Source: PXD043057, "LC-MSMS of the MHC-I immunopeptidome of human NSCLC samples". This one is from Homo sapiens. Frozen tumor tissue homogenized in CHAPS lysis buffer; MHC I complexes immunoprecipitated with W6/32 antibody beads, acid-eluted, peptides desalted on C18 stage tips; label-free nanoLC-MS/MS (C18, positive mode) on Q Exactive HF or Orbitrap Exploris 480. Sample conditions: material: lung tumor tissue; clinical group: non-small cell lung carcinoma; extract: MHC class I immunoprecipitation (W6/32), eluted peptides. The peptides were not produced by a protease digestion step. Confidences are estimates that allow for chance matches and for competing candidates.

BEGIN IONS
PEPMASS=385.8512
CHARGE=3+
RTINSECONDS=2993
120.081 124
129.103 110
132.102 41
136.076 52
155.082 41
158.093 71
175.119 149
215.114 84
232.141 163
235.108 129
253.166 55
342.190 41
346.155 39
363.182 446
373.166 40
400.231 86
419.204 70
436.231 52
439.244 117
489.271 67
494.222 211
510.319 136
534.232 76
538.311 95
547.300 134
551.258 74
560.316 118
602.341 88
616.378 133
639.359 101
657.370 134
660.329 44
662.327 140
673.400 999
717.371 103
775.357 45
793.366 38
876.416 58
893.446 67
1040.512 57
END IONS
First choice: DFRDKMMGR
Confidence: high, 99%
Modified residues: none
Calculated monoisotopic mass: 1154.5325 Da
Error: -0.6 ppm
Intensity explained: 45%
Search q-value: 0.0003
Taxon: Homo sapiens
Neutral mass: 1154.532 Da
Order taken from the database: none
Peak labels:
120.081 imm. F
158.093 y1-NH3
175.119 y1
215.114 y2-NH3
232.141 y2
235.108 a2
346.155 y3-NH3
363.182 y3
400.231 internal RDK
419.204 b3
494.222 y4
534.232 b4
547.300 internal FRDK
662.327 b5
775.357 b6-H2O
793.366 b6
876.416 y7-NH3
893.446 y7
1040.512 y8